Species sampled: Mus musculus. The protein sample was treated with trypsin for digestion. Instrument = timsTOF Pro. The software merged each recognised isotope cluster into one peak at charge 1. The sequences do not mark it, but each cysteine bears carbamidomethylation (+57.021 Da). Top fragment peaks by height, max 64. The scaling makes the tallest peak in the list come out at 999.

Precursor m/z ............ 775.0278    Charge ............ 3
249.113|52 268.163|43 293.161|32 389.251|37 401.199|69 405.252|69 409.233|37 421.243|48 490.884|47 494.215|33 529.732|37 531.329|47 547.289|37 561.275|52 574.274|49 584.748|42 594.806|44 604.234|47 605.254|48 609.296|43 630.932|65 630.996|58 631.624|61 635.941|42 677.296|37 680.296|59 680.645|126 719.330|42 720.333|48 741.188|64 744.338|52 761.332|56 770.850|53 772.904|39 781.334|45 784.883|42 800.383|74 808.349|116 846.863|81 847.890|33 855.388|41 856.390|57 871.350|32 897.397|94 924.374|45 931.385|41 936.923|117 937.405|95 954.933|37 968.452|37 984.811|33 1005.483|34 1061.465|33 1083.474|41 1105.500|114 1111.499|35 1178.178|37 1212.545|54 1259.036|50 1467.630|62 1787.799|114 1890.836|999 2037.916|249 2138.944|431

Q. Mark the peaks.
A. b3-H2O (268.163); y4 (561.275); y13^2 (846.863); y14^2 (897.397); y15-H2O^2 (936.923); y15-NH3^2 (937.405); y7 (968.452); y17-NH3^2 (1061.465); y8 (1083.474); y18^2 (1105.500); y15 (1890.836); y16 (2037.916); y17 (2138.944)

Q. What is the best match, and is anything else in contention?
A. LATFPTTENHQDYPFHIEY
How sure: confident

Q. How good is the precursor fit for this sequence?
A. The computed m/z is 775.0270; the error is therefore +1.0 ppm.